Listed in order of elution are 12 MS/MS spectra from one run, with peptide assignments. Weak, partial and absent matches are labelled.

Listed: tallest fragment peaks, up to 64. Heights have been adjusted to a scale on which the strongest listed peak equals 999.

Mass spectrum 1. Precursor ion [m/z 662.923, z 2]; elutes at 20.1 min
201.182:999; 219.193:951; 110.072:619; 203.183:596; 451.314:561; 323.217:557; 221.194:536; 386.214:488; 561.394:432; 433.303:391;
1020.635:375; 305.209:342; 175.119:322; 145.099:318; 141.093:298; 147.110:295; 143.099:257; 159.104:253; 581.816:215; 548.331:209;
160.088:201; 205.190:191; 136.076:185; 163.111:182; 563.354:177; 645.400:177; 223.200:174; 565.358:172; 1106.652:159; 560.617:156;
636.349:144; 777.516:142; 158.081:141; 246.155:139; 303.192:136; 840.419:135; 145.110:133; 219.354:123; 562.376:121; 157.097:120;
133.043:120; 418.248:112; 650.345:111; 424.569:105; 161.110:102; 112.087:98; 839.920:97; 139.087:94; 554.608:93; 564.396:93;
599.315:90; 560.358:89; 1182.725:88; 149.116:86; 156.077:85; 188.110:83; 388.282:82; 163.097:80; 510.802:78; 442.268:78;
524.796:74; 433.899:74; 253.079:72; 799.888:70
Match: unknown

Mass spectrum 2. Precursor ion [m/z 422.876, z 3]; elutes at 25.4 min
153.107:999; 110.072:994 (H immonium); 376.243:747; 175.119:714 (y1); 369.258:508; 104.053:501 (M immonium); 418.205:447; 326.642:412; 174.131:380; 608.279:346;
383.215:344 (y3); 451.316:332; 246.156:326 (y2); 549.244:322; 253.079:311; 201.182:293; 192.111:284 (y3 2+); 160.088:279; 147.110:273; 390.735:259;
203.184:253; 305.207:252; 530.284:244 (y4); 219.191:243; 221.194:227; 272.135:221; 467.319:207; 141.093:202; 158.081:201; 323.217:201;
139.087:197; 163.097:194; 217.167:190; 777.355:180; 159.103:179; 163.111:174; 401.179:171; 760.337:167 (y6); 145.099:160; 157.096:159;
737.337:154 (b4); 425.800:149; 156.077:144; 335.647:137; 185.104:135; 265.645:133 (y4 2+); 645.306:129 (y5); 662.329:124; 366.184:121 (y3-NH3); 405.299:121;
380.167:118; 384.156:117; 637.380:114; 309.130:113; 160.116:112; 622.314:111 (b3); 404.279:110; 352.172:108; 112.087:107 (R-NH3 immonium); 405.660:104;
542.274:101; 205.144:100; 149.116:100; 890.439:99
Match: [iTRAQ8plex]-AMDDFHAR, 99%
Share of listed intensity explained: 27%

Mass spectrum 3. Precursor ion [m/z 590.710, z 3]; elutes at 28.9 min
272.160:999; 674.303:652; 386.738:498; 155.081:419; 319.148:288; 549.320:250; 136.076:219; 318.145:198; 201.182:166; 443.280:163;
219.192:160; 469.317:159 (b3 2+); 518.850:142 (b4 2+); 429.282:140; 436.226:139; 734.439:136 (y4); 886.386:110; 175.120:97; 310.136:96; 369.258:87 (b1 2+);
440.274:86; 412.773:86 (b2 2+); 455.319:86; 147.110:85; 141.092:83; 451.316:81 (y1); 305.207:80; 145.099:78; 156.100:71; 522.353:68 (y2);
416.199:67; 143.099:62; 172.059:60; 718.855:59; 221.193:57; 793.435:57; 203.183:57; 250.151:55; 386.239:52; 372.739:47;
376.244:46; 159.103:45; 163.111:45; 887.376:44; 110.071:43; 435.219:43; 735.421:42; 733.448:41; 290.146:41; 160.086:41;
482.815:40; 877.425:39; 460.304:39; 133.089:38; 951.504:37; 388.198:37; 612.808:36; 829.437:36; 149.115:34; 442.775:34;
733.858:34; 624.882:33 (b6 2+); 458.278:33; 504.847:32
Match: [iTRAQ8plex]-K[iTRAQ8plex]SLVPDAK[iTRAQ8plex], 75%

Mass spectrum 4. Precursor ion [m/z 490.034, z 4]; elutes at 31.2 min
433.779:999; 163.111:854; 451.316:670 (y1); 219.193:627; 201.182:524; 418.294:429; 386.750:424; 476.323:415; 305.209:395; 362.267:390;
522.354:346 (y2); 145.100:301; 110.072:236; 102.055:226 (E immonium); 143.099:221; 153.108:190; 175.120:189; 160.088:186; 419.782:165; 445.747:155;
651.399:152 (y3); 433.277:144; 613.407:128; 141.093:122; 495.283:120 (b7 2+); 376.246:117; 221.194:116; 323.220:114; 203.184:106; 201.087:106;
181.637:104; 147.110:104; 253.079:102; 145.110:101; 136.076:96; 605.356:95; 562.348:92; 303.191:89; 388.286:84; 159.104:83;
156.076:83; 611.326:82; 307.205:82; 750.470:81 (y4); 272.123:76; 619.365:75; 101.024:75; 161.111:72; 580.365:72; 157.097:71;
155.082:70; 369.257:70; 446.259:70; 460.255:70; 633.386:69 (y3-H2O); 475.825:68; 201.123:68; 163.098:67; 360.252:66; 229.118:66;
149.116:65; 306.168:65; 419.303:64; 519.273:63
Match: VK[iTRAQ8plex]GEAEAFAVEAK[iTRAQ8plex], 85%
Share of listed intensity explained: 14%; Species: Penaeus vannamei

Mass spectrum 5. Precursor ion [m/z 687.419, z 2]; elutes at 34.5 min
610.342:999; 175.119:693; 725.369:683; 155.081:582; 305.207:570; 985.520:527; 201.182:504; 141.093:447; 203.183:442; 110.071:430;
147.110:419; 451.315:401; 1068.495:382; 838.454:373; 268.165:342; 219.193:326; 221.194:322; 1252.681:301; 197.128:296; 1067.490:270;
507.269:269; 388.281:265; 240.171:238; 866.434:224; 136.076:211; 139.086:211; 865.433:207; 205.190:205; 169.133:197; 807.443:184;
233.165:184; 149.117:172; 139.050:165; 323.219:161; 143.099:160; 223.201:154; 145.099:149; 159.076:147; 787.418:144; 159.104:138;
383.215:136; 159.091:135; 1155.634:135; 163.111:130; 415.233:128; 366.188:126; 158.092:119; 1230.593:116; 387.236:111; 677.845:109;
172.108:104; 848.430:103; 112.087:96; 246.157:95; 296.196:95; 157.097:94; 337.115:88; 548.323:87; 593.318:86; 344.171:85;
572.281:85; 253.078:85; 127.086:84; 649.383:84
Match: not identified

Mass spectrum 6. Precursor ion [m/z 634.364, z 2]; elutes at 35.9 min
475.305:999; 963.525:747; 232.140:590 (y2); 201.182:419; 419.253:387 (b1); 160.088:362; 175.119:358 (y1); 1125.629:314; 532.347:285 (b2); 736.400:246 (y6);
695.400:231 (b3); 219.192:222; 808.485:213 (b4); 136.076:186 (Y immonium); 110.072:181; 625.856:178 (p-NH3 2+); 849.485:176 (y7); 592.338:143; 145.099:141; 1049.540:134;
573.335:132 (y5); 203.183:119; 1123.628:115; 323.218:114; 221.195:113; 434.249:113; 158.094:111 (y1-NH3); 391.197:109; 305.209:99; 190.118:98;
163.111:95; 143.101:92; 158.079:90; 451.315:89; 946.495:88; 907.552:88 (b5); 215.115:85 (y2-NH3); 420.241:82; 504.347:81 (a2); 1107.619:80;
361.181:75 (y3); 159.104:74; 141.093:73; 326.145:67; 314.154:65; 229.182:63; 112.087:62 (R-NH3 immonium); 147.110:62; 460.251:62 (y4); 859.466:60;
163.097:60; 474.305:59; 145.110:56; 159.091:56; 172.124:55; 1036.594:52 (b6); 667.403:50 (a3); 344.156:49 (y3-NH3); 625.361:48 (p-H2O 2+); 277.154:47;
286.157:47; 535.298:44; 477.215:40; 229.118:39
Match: [iTRAQ8plex]-NLYLVEGR, 99%
Share of listed intensity explained: 38%; Species: Penaeus vannamei

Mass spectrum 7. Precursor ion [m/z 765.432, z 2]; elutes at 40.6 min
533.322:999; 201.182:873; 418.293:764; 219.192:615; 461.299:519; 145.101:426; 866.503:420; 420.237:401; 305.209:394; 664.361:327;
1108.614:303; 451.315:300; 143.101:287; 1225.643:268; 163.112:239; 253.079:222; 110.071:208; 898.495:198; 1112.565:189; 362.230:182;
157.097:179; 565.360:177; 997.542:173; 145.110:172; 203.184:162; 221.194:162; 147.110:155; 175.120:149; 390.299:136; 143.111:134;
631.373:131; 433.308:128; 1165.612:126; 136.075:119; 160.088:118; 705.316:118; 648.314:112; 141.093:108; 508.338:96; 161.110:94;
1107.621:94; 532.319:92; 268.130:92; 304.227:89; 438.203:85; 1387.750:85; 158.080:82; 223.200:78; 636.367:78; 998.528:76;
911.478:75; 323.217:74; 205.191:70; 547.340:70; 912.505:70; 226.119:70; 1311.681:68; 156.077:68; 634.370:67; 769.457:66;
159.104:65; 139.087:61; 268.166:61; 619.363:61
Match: unassigned

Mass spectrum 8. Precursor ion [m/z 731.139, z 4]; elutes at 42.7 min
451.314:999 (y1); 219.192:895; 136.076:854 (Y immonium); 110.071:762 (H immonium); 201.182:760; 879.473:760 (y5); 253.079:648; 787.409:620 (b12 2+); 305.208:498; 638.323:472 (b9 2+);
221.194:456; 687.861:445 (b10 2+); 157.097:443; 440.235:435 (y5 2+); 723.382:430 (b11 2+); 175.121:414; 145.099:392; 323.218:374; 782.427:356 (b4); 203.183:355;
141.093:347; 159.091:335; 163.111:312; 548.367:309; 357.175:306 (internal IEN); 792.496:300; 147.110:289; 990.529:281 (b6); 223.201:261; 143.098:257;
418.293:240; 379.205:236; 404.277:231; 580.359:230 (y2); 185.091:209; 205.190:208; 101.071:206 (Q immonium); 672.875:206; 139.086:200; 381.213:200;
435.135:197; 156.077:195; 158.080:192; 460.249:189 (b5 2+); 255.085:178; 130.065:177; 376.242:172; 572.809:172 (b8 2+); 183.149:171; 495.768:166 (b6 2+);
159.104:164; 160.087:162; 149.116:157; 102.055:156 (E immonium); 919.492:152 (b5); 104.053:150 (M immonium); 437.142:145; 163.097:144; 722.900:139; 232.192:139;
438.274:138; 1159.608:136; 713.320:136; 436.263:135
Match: [iTRAQ8plex]-NYTVHAPGMVAQIENLPSDEK[iTRAQ8plex], 99%
Share of listed intensity explained: 40%; Species: Penaeus vannamei

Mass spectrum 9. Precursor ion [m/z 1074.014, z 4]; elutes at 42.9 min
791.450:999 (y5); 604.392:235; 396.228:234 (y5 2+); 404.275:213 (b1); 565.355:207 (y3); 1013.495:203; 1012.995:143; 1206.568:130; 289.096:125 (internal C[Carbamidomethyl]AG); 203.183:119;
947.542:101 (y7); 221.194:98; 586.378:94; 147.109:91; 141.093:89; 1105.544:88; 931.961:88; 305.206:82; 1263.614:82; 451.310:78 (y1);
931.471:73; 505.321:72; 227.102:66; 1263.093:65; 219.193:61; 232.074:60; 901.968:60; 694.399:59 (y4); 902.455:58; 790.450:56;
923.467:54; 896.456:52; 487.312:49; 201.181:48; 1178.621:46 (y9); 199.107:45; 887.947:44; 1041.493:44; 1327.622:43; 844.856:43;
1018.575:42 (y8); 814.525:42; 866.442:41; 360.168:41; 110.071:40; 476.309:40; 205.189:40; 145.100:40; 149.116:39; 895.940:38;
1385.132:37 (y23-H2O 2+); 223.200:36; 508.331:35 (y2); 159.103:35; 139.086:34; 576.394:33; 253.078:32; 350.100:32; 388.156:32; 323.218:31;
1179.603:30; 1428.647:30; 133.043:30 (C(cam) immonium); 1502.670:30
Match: [iTRAQ8plex]-VSVPIVSDDEC[Carbamidomethyl]RDAYGQN[Deamidated]DIEDSMIC[Carbamidomethyl]AGVPEGGK[iTRAQ8plex] at M+1, 50% or [iTRAQ8plex]-VSVPIVSDDEC[Carbamidomethyl]RDAYGQNDIDDSM[Oxidation]IC[Carbamidomethyl]AGVPEGGK[iTRAQ8plex], 25% or [iTRAQ8plex]-VSVPIVSDDEC[Carbamidomethyl]RDAYGQ[Deamidated]NDIEDSMIC[Carbamidomethyl]AGVPEGGK[iTRAQ8plex] at M+1, 10%

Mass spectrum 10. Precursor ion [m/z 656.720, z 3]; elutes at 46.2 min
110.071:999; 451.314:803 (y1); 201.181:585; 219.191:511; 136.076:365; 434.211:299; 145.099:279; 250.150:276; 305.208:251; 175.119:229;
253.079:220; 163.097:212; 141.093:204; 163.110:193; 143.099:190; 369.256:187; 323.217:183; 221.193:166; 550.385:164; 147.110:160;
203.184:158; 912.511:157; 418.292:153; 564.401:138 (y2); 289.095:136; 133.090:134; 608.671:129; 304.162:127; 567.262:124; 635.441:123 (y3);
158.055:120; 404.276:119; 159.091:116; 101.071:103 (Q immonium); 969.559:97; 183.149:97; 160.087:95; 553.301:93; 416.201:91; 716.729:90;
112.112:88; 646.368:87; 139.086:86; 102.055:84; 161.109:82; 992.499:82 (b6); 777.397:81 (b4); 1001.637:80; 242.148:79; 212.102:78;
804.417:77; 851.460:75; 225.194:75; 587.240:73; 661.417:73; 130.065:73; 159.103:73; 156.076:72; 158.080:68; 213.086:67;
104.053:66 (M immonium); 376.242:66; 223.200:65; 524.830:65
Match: [iTRAQ8plex]-M[Oxidation]DPLTNLQVAIK[iTRAQ8plex] at M+1, 75%

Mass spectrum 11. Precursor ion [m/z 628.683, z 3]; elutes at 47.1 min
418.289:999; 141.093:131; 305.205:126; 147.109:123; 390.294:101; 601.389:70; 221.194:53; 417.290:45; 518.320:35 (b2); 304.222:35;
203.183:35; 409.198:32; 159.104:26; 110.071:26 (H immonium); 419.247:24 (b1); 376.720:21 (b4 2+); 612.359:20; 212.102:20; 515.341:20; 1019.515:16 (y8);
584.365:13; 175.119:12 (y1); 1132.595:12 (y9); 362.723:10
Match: [iTRAQ8plex]-NVPHIEDTLWSIR, 85%
Share of listed intensity explained: 7%

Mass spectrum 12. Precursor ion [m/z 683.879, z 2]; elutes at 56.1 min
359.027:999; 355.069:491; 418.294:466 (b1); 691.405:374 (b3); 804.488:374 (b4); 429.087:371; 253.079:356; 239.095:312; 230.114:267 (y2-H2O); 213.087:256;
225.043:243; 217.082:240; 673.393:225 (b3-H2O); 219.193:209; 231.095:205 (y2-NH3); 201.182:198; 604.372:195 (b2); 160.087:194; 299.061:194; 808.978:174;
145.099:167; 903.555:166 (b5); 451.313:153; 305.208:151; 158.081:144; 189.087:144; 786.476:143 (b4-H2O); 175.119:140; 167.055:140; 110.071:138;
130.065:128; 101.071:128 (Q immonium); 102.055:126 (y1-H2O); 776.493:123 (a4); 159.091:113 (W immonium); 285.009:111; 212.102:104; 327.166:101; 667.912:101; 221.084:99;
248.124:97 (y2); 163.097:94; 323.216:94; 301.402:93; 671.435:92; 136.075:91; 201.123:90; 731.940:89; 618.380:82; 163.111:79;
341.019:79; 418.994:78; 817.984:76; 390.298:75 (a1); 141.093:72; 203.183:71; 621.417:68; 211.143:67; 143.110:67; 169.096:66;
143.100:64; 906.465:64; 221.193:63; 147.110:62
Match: [iTRAQ8plex]-LWSLVSEQT, 99%
Share of listed intensity explained: 28%; Species: Penaeus vannamei

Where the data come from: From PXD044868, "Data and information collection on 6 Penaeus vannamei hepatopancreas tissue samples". The sample comes from Penaeus vannamei. Sample details: material: hepatopancreas; treatment: white spot syndrome virus infection; time: 12 h post infection. Cleaved with trypsin. The mass spectrometer used for acquisition was Q Exactive HF.